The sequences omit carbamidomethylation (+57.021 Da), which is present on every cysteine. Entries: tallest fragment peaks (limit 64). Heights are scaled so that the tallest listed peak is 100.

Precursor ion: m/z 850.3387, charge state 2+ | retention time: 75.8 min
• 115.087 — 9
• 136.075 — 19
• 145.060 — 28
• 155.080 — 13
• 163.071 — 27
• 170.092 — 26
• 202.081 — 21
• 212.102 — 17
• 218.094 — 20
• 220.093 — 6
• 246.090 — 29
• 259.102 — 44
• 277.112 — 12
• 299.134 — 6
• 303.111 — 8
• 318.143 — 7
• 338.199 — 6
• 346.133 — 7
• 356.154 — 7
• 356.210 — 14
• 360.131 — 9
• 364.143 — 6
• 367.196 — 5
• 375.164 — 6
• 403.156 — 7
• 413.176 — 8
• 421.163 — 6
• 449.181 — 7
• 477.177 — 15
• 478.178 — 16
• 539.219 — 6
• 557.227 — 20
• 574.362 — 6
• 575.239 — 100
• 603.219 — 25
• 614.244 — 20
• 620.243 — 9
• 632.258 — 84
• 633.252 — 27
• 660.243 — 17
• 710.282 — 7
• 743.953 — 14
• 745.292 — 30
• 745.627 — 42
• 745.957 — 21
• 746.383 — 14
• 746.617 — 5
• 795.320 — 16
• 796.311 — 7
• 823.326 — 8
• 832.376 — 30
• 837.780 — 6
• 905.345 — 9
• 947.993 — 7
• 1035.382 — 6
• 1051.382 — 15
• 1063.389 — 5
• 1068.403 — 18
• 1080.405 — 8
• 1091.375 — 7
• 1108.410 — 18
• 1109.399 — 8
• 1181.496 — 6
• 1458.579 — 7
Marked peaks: y2 = 163.071, y3 = 220.093, y4 = 277.112, y5 = 364.143, y6 = 421.163, y7 = 478.178, y8 = 575.239, y9 = 632.258, y10 = 795.320, b2 = 246.090, b3 = 303.111, b4 = 360.131, b6 = 620.243, b10 = 905.345, b11 = 1068.403, y2-H2O = 145.060, y3-H2O = 202.081, y4-H2O = 259.102, y5-H2O = 346.133, y6-H2O = 403.156, y8-H2O = 557.227, y9-H2O = 614.244, y14-NH3 = 1063.389, b6-NH3 = 603.219, b7-NH3 = 660.243, b11-NH3 = 1051.382, b12-NH3 = 1108.410, a2 = 218.094, GP internal = 155.080, GGP internal = 212.102, PGGS internal = 299.134, GPY internal = 318.143, PGGSG internal = 356.154, GGPY internal = 375.164, PGGSGG internal = 413.176, imm. Y = 136.075
Best hit: NMGGPYGGGNYGPGGSGGSG 99%
Chemical formula: C69H98N22O27S; Monoisotopic mass: 1698.6692 Da; Error: -3.8 ppm; Cleavages seen: 13 of 19; Organism: Homo sapiens; Precursor neutral mass: 1698.663 Da; Order not fixed by the main ion series: N1-M2, P5-Y6, G7-N10, S19-G20

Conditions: The sample derives from Homo sapiens. Sample details: material: cultured cells; method: SILAC triplex (light, medium, heavy), Q Exactive HCD DDA; mixed cell types: embryonic stem cells, embryonic stem cell-derived MSC, bone marrow-derived MSC; extract: nuclear protein fraction; fraction: 10. Fragmentation | HCD.